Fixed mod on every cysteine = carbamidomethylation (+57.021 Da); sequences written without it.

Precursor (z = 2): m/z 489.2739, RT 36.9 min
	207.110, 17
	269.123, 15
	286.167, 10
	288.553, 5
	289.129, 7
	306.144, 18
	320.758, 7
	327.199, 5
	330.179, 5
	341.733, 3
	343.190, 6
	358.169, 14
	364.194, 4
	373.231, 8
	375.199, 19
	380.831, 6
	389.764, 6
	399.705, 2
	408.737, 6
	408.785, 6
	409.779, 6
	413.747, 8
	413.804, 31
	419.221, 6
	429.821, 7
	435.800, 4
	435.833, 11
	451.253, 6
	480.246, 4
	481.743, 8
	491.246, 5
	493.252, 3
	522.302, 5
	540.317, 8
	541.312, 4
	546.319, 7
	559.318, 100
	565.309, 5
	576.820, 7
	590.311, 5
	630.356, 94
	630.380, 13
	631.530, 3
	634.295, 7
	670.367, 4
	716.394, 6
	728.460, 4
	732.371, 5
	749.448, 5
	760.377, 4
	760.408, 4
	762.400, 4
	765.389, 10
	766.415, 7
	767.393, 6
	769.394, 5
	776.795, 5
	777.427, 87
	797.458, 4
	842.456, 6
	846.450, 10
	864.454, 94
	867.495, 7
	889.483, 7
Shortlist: {"ISFAALAER": 0.99}
Modified residues: none
Elemental formula: C44H72N12O13
Mass error: -1.0 ppm
Backbone bonds with an ion: 5 of 8
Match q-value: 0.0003
Protein: AsnC-family transcriptional regulator (CCNA_02981, A0A0H3CB46)
Observed mass: 976.533 Da
Peak labels:
	207.110, 17 none
	269.123, 15 none
	286.167, 10 none
	288.553, 5 none
	289.129, 7 none
	306.144, 18 int(SFA)
	320.758, 7 none
	327.199, 5 int(AALA)
	330.179, 5 b3-H2O
	341.733, 3 none
	343.190, 6 none
	358.169, 14 y3-NH3
	364.194, 4 none
	373.231, 8 none
	375.199, 19 y3
	380.831, 6 none
	389.764, 6 none
	399.705, 2 none
	408.737, 6 none
	408.785, 6 none
	409.779, 6 none
	413.747, 8 none
	413.804, 31 none
	419.221, 6 b4
	429.821, 7 none
	435.800, 4 none
	435.833, 11 none
	451.253, 6 none
	480.246, 4 none
	481.743, 8 none
	491.246, 5 none
	493.252, 3 none
	522.302, 5 none
	540.317, 8 none
	541.312, 4 y5-H2O
	546.319, 7 none
	559.318, 100 y5
	565.309, 5 none
	576.820, 7 none
	590.311, 5 none
	630.356, 94 y6
	630.380, 13 none
	631.530, 3 none
	634.295, 7 none
	670.367, 4 none
	716.394, 6 none
	728.460, 4 none
	732.371, 5 none
	749.448, 5 none
	760.377, 4 none
	760.408, 4 y7-NH3
	762.400, 4 none
	765.389, 10 none
	766.415, 7 none
	767.393, 6 none
	769.394, 5 none
	776.795, 5 none
	777.427, 87 y7
	797.458, 4 none
	842.456, 6 none
	846.450, 10 y8-H2O
	864.454, 94 y8
	867.495, 7 none
	889.483, 7 none

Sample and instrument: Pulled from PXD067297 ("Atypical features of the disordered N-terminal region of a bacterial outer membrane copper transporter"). The material is from Caulobacter vibrioides NA1000. Recorded for this sample: strain: NA1000; medium: PYE. The proteins underwent trypsin digestion. The instrument used was timsTOF Pro.